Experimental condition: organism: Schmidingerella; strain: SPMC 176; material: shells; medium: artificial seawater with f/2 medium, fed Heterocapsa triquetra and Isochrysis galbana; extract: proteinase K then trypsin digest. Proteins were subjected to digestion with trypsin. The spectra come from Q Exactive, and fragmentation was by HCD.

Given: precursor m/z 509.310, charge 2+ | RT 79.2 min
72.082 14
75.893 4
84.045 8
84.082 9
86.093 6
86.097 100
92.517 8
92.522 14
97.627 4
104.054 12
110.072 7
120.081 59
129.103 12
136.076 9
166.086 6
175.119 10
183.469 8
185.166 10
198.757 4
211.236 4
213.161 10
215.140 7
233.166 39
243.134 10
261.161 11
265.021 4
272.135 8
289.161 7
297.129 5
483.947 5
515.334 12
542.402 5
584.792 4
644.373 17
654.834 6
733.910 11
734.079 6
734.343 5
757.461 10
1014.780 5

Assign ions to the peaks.
* 175.119 = y1+ +R
* 289.161 = y2+ +N
* 515.334 = y4+ +IL
* 644.373 = y5+ +E
* 757.461 = y6+ +I
* 261.161 = b2+ +LF
* 272.135 = y2-NH3+
* 233.166 = a2+
* 215.140 = int(IE-CO)
* 243.134 = int(IE)
* 84.045 = imm E-H2O
* 86.097 = imm L/I
* 120.081 = imm F

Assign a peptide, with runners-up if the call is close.
LFIEILNR
Match confidence: near certain, 99%
Not ruled out: none in contention